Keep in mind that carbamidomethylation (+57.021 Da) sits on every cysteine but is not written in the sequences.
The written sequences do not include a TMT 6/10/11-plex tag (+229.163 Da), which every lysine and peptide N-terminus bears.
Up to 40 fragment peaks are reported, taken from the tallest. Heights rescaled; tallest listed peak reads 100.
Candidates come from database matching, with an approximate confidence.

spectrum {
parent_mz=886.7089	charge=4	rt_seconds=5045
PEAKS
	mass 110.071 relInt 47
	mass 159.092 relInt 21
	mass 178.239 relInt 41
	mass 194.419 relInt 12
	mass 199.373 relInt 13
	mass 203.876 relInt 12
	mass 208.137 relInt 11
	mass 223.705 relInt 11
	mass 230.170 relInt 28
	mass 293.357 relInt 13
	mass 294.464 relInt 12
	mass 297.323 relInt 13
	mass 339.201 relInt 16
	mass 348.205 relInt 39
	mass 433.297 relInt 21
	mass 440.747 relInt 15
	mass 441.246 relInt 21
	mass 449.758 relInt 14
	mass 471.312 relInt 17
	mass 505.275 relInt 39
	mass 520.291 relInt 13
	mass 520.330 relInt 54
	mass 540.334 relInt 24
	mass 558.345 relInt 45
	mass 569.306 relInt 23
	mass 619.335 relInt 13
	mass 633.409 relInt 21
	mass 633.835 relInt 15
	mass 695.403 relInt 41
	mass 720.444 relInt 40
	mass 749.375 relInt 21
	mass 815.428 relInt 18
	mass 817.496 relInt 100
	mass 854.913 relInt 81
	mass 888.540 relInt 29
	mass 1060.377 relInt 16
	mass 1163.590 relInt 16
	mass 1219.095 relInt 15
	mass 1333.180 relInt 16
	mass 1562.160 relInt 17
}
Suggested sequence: AAVSHWQQQSYLDSGIHSGATTTAPSLSGK
ID confidence: 90%
Mods: only the fixed ones; Theoretical neutral mass: 3542.8160 Da; Error: -2.7 ppm; Bond coverage: 12 of 29; Residues the ladder does not order: A1-V3, Q9-T23, G29-K30
Labelled peaks: 110.07 = imm(H) | 159.09 = imm(W) | 230.17 = tag ion | 339.20 = b(5)-H2O++ | 348.21 = b(5)++ | 433.30 = y(2)+ | 441.25 = b(6)++ | 471.31 = b(3)+ | 505.28 = b(7)++ | 520.33 = y(3)+ | 540.33 = b(4)-H2O+ | 558.35 = b(4)+ | 569.31 = b(8)++ | 633.41 = y(4)+ | 695.40 = b(5)+ | 720.44 = y(5)+ | 749.38 = b(11)-H2O++ | 817.50 = y(6)+ | 888.54 = y(7)+ | 1219.10 = b(21)-NH3++

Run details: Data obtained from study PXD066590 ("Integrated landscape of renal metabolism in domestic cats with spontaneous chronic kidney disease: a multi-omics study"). Source species: Felis catus. Sample conditions: material: kidney medulla. Digestion enzyme: trypsin. Which instrument? Orbitrap Fusion Lumos.